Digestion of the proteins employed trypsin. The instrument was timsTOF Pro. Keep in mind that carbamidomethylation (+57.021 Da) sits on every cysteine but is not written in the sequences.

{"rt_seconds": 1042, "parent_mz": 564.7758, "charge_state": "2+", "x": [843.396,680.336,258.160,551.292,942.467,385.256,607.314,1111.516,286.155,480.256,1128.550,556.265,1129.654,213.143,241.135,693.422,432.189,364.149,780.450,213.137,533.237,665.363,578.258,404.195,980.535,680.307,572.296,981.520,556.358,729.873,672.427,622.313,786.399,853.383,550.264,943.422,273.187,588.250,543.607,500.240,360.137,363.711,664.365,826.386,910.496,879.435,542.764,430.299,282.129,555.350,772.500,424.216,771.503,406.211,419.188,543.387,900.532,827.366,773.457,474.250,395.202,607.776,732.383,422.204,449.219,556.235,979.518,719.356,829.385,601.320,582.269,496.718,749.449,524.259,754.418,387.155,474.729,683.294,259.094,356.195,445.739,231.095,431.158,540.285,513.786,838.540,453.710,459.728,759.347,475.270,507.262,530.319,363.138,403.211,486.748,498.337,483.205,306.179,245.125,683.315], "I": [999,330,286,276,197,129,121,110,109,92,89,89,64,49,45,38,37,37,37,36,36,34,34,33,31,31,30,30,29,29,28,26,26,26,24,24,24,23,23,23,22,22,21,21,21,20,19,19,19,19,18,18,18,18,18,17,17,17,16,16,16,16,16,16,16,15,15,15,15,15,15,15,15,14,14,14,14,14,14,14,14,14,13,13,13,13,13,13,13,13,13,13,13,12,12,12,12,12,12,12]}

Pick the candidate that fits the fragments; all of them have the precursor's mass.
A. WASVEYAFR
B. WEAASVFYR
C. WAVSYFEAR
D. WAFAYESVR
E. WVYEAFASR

E, namely WVYEAFASR. The b and y ion matches total 1 for A, 1 for B, 1 for C, 1 for D and 9 for E.

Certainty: 0.99
Peak identities:
843.396  y7
680.336  y6
258.160  a2
551.292  y5
942.467  y8
286.155  b2
480.256  y4
1128.550  parent
556.265  parent-NH3^2
364.149  int(YEA)
578.258  b4
550.264  a4
422.204  y7^2
449.219  b3
245.125  y2-NH3